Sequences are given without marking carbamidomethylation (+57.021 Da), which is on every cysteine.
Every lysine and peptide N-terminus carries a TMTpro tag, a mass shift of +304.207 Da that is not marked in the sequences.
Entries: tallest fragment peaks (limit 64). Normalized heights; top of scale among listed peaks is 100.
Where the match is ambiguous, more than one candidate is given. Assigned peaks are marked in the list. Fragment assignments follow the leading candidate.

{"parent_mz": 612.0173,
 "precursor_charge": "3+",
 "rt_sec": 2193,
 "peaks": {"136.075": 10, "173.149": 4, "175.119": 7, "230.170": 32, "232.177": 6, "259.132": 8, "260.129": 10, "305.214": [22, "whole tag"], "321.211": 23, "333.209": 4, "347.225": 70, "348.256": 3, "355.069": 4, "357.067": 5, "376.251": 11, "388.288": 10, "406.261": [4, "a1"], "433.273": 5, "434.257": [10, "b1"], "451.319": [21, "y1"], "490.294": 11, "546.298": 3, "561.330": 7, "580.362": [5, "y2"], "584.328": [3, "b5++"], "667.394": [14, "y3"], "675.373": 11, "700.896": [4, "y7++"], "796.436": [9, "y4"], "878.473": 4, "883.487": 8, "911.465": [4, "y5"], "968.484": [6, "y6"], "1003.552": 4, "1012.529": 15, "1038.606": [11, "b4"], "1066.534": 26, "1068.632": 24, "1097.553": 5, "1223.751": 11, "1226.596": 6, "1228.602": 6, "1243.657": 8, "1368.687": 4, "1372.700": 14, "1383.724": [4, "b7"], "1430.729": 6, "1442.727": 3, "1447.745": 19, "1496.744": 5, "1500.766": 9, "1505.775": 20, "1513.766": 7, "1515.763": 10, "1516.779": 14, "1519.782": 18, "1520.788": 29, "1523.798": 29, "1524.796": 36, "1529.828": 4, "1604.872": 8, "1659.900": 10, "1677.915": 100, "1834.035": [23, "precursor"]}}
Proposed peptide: EKGDESEK, probable, 90%
Intensity explained: 16% | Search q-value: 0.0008

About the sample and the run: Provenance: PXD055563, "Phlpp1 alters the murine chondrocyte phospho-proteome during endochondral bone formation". The sample comes from Mus musculus. Proteolysis: trypsin. Instrument of acquisition: Orbitrap Fusion Lumos.